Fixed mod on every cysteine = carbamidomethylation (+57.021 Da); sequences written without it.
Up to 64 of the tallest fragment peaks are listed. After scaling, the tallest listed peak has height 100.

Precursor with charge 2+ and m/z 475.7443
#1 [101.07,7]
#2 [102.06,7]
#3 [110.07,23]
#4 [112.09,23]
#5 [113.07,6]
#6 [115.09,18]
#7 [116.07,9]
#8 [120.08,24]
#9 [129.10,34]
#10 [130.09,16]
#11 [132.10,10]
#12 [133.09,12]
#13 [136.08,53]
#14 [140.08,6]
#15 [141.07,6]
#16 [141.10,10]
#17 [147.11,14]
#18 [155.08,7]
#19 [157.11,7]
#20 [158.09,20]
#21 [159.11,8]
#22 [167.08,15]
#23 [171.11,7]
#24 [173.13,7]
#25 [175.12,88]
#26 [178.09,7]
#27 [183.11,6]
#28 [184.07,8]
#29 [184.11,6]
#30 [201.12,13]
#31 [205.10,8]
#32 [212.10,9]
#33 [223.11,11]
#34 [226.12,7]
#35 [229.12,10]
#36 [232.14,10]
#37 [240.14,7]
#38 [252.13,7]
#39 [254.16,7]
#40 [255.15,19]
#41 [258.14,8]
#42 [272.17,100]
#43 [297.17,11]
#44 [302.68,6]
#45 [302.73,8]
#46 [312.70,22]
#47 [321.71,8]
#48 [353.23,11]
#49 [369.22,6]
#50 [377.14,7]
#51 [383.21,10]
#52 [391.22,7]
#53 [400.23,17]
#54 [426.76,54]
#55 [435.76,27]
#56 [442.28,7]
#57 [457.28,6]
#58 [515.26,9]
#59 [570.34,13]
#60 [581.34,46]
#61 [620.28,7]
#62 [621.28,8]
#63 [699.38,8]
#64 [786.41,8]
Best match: RPEVLT[+79.9663]R (about even, 45%); else YSEGLPGAR selected as M+1 (less likely, 25%)
The evidence is split between these peptides.
Annotated peaks (top candidate): 175.12 = y1 | 254.16 = b2 | 383.21 = b3 | 157.11 = y1-H2O | 158.09 = y1-NH3 | 426.76 = parent-H3PO4 2+ | 102.06 = imm(E) | 112.09 = imm(R-NH3)

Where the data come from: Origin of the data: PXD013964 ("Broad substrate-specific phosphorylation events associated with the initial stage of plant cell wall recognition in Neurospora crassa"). Taxonomy: Neurospora crassa. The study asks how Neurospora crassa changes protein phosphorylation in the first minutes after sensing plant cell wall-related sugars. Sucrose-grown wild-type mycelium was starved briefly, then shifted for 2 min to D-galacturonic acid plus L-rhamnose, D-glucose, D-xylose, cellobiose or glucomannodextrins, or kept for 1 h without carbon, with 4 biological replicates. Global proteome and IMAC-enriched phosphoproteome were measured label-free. Conditions of this sample: strain: FGSC 2489; genotype: wild type; medium: Vogel's salts, pre-grown on 2% sucrose; treatment: glucomannodextrins; dose: 2 mM; time: 2 minute; extract: IMAC phosphopeptide enrichment. Proteins were proteolysed with trypsin. Spectrometer: Q Exactive.